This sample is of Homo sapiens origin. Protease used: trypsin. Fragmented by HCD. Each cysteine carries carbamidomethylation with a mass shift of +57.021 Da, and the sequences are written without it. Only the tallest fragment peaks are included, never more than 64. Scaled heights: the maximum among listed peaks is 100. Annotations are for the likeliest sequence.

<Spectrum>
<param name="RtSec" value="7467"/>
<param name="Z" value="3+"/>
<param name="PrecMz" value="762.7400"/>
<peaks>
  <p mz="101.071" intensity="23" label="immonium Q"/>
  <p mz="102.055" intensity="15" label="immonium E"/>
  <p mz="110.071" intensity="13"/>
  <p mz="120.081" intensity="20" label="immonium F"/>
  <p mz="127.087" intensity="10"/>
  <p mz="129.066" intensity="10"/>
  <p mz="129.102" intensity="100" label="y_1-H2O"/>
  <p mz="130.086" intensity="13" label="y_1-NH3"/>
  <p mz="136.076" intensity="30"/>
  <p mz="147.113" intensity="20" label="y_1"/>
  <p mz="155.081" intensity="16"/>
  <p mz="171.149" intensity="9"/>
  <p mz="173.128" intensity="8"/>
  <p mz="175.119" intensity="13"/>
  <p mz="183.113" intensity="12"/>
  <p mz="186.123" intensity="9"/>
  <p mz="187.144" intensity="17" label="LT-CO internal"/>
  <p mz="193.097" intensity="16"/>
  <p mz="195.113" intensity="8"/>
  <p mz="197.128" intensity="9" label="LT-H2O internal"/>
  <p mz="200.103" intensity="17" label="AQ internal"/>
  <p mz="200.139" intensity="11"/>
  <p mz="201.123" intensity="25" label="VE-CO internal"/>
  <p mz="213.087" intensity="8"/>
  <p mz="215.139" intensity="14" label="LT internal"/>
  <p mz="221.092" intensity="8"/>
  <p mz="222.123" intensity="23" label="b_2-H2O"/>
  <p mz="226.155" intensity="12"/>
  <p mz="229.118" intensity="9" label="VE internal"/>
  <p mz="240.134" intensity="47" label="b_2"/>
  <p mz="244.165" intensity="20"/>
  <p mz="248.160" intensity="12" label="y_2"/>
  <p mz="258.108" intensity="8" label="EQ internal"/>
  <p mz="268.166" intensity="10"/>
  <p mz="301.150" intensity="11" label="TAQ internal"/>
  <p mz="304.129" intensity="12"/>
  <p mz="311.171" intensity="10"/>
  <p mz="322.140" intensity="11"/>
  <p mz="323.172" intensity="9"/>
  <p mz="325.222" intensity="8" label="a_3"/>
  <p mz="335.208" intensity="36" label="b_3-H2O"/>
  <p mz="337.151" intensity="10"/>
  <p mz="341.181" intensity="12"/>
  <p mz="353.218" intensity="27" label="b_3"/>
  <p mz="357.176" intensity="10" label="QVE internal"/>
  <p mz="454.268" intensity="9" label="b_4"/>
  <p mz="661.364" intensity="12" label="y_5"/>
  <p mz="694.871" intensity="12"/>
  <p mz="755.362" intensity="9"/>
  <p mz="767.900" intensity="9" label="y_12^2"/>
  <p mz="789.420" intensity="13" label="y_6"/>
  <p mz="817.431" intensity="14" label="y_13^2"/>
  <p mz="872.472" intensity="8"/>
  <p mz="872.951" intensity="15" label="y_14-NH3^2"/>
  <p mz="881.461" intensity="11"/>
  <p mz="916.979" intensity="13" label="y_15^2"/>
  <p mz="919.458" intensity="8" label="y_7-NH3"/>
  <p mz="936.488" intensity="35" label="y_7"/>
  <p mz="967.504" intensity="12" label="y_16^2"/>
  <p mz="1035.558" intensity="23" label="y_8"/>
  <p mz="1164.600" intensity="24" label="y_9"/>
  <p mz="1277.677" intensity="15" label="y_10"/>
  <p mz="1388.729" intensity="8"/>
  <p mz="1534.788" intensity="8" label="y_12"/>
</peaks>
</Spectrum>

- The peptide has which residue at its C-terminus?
  Lysine, symbol K.

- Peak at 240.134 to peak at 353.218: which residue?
  It works out to 113.084, which fits leucine or isoleucine (L/I) (residue mass 113.084).

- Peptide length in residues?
  Its length is 19 residues.

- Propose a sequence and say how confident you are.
  [-17.0265]-QKLTAQVEQLEVFQREQTK
Assignment confidence: 0.99